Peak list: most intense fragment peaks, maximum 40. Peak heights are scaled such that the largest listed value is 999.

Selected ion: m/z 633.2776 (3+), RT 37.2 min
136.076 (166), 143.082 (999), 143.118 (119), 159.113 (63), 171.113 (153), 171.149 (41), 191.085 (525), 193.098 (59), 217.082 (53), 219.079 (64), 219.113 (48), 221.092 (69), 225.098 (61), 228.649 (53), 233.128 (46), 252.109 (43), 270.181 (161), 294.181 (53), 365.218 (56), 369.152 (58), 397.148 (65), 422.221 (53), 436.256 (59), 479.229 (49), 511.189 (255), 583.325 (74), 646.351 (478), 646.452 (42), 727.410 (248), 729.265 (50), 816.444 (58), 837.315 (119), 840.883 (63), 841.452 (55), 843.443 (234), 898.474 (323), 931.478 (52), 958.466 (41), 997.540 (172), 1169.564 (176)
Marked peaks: 136.076: imm Y; 191.085: a2; 219.079: b2; 294.181: y2; 365.218: y3; 397.148: internal-GDSH; 422.221: y7^2; 436.256: y4; 479.229: internal-PYFA; 583.325: y5; 729.265: b7; 843.443: y7; 958.466: y8; 1169.564: y10
First choice: SMGDSHNPNDPYFAAFK
Est. probability: 99%
Modifications: none; Monoisotopic mass: 1896.8101 Da; Protein: ABC transporter permease (CCNA_01587, A0A0H3C8G6); Species: Caulobacter vibrioides; Order not fixed by the main ion series: S1-M2, G3-N7, P8-N9, P11-Y12, F16-K17

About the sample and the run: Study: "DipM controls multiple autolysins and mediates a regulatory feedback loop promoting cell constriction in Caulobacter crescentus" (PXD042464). The sample originates from Caulobacter vibrioides. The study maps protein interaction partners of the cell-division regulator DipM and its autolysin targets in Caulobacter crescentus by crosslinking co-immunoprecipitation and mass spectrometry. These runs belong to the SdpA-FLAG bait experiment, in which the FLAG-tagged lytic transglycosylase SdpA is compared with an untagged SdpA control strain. Sample details: strain: NA1000 derivative; material: cells; extract: anti-FLAG co-immunoprecipitation after formaldehyde crosslinking. Proteolysis: trypsin. Spectra were recorded on Q Exactive Plus using HCD fragmentation.